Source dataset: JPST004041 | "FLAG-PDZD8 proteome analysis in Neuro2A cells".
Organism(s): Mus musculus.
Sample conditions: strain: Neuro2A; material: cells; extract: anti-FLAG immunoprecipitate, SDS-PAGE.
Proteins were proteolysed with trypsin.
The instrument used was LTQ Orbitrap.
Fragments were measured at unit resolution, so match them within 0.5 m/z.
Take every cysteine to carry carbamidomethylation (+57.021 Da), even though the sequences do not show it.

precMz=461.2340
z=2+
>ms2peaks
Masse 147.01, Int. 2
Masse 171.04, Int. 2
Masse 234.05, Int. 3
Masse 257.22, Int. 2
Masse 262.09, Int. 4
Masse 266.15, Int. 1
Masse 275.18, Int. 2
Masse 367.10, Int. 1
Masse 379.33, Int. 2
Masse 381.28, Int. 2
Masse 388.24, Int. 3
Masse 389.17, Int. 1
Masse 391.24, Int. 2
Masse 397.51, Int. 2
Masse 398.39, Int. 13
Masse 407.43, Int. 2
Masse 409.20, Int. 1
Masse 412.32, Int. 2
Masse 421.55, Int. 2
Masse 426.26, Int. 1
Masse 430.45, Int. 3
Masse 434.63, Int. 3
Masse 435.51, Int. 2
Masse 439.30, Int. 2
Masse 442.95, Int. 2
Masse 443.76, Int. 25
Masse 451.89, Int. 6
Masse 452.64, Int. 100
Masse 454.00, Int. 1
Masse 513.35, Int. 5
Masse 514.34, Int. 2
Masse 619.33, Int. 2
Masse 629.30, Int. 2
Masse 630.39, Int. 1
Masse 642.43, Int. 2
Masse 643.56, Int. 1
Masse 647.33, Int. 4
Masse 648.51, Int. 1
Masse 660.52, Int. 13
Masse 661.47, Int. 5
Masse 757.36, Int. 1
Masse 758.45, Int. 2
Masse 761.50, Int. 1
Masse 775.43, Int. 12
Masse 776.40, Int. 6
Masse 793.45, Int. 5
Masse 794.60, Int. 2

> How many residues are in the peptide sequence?
It has 7 residues.

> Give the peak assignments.
234.05 a2
262.09 b2
275.18 y2
391.24 b3-H2O
412.32 y3
452.64 prec-H2O++
513.35 y4
514.34 y4 isotope
647.33 b5
648.51 b5 isotope
660.52 y5
661.47 y5 isotope
758.45 b6-NH3
775.43 b6
776.40 b6 isotope

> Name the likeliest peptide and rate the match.
CTFTHKK, very high, 99%

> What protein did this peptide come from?
SCY1-like protein 2 (Scyl2, Q8CFE4), residues 552 to 558.

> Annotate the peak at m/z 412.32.
m/z: 412.32 | Ion: y3 | Description: the last 3 residues (HKK), charge 1+